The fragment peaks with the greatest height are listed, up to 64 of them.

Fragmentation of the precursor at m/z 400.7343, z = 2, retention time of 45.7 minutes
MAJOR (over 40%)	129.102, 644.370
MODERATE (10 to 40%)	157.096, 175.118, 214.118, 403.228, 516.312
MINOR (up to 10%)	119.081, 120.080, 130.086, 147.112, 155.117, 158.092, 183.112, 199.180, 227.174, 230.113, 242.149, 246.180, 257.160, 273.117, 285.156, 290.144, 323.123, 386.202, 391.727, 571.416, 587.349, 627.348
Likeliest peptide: GVGALIDR
Probability: 99%
Lower-ranked matches: nothing close
Modified residues: none
Elemental formula: C34H61N11O11
Bonds covered: 6 of 7
From protein: GTPase Der (der, Q9KTW7)
Residues: 150-157
Protein's organism: Vibrio cholerae
Observed mass: 799.454 Da
Residues whose order the peaks leave open: G1-V2
Fragment annotation: 129.102 (a2), 157.096 (b2), 158.092 (y1-NH3), 175.118 (y1), 199.180 (internal-LI-CO), 214.118 (b3), 227.174 (internal-LI), 242.149 (internal-GAL), 257.160 (a4), 273.117 (y2-NH3), 285.156 (b4), 290.144 (y2), 386.202 (y3-NH3), 391.727 (parent-H2O^2+), 403.228 (y3), 516.312 (y4), 587.349 (y5), 627.348 (y6-NH3), 644.370 (y6)

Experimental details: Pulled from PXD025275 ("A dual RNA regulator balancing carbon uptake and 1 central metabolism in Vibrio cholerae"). Origin (species): Vibrio cholerae O1 biovar El Tor str. N16961. Experimental condition: material: cell lysate immunoprecipitate; genotype: wild type with SPA-tagged vcdP over-expression plasmid; treatment: anti-FLAG pull-down; medium: LB; time: mid-log phase. Proteins were proteolysed with trypsin. Acquisition details: instrument Q Exactive Plus, fragmentation HCD.